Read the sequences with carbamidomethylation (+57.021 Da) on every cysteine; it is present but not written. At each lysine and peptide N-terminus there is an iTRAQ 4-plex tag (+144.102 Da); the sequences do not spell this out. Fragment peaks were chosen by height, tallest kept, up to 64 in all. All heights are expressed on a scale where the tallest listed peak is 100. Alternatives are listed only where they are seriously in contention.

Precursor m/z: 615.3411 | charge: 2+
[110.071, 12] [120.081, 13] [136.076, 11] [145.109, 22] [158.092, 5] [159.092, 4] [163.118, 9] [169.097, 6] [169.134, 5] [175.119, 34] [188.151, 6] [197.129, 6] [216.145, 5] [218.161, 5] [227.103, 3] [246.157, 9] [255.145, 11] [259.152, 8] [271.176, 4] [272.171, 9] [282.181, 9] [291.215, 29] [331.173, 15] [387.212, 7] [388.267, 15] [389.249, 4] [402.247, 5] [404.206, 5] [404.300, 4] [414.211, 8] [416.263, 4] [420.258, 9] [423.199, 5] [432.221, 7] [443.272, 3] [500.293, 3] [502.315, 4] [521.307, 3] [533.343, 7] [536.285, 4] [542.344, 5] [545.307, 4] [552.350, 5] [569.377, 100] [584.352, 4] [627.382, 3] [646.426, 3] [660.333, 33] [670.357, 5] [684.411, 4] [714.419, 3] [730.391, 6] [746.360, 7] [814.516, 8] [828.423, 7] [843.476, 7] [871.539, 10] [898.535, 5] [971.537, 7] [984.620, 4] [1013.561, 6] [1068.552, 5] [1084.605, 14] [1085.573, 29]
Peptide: NQIDMLVPR
Match confidence: 0.99
PTMs: only the fixed ones | Explained intensity: 20% | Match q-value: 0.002 | From protein: Mitofusin-2 (Mfn2, Q80U63) | Residues: 511-519 | Observed mass: 1228.668 Da | Order taken from the database: D4-M5, L6-V7
Peak labels: 175.119 y1 | 272.171 y2 | 730.391 y6 | 843.476 y7 | 971.537 y8 | 259.152 b1 | 387.212 b2 | 500.293 b3 | 746.360 b5 | 158.092 y1-NH3 | 255.145 y2-NH3 | 145.109 cleaved tag

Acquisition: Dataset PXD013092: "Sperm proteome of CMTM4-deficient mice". The sample originates from Mus musculus. The sample was digested using trypsin. Data were collected on Q Exactive.